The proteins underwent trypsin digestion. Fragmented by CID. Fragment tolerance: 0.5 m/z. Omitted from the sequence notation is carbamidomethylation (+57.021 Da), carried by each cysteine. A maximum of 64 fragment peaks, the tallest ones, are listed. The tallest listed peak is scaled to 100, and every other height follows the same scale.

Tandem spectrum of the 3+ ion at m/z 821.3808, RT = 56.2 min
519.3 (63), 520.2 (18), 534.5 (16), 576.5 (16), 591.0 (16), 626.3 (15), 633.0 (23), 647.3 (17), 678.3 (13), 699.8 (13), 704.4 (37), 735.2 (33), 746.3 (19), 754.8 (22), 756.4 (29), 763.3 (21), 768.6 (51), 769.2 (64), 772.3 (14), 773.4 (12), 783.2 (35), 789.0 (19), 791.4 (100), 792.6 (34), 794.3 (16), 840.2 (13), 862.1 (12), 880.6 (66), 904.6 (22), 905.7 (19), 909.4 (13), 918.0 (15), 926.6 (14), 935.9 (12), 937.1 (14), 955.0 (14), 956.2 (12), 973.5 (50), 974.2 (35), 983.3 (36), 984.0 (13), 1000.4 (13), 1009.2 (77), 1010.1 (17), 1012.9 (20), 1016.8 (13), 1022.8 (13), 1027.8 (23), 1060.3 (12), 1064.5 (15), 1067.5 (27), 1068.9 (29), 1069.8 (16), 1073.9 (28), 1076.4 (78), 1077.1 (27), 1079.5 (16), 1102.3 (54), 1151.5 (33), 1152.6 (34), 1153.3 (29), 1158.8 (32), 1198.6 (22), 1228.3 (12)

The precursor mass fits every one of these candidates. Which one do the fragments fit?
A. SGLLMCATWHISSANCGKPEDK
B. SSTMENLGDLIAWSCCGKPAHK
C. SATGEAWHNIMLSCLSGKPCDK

C, sequence SATGEAWHNIMLSCLSGKPCDK. Matched fragment ions of the b and y series: 1 for A, 2 for B and 22 for C.

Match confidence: 99%
Ion assignments:
791.4 y_7
1009.2 y_17++
880.6 y_15++
519.3 y_4
1102.3 y_19++
973.5 y_16++
704.4 y_6
1152.6 y_20++
1151.5 y_10
735.2 y_19+++
1158.8 b_21++
1067.5 b_10
633.0 y_11++
754.8 y_13++
904.6 y_8
1198.6 b_11
520.2 y_4 13C
647.3 y_5
534.5 b_10++
576.5 y_10++
1064.5 y_9
699.8 b_13++